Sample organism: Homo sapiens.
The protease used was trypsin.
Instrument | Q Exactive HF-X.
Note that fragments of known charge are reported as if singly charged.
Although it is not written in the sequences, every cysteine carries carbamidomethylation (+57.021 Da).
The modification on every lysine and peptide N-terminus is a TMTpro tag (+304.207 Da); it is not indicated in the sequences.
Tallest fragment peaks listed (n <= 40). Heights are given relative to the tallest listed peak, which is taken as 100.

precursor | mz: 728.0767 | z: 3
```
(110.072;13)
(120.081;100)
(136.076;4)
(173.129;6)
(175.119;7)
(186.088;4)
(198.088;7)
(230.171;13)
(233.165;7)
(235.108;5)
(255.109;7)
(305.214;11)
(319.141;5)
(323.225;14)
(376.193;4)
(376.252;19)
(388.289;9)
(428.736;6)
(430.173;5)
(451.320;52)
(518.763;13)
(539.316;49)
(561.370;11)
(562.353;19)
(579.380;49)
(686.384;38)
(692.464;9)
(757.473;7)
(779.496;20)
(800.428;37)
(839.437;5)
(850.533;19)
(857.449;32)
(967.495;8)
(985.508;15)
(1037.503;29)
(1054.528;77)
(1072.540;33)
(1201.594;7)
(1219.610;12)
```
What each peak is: imm. F at 120.08 | b(7)-H2O at 1054.53 | y(1) at 451.32 | b(2) at 539.32 | y(2) at 579.38 | b(3) at 686.38 | b(4) at 800.43 | b(7) at 1072.54 | b(5) at 857.45 | y(4) at 779.50 | y(2)-NH3 at 562.35 | b(1) at 376.25 | y(5) at 850.53 | b(6) at 985.51 | b(8) at 1219.61 | cleaved tag at 305.21 | y(2)-H2O at 561.37 | y(3) at 692.46 | b(6)-H2O at 967.50 | b(8)-H2O at 1201.59 | b(5)-H2O at 839.44 | int FNG at 319.14 | int SF at 235.11 | imm. Y at 136.08 | int GQ at 186.09
ID: AYFNGQSFIASIQK, 99%
Molecular formula: C89[13C]14H158N20[15N]4O27
Error: +0.2 ppm
Share of listed intensity explained: 81%
Cleavages seen: 13 of 13
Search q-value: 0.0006
Protein's organism: Homo sapiens